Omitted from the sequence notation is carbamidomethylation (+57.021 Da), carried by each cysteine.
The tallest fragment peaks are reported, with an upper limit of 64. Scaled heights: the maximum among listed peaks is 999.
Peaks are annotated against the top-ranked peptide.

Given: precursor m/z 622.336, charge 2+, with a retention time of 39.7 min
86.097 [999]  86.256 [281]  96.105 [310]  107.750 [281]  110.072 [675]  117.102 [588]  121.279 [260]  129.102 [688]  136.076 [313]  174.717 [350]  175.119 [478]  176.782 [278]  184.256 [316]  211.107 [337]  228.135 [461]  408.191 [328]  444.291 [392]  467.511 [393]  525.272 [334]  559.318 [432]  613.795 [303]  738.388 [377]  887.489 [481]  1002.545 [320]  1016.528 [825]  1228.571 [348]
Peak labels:
ion	m/z
imm. L/I	86.097
y1	175.119
b2-NH3	211.107
b2	228.135
y4	444.291
y5	559.318
y8	887.489
y9	1016.528
Possible identities:
#1 VQENTIDLVGR (99%)
PTMs: none
Formula: C52H90N16O19
Monoisotopic mass: 1242.6568 Da
Intensity explained: 40%
Bonds covered: 5 of 10
Protein match: Uncharacterized protein (ASPBRDRAFT_401909, A0A1L9UX75)
Neutral mass: 1242.657 Da
Order not fixed by the main ion series: V1-Q2, N4-I6, L8-G10

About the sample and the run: The biological source of the sample is Aspergillus brasiliensis CBS 101740. The sample: strain: CBS 101740; material: conidia; treatment: untreated control; dose: 0 J/cm2. Protease: trypsin. These spectra were measured on Q Exactive HF.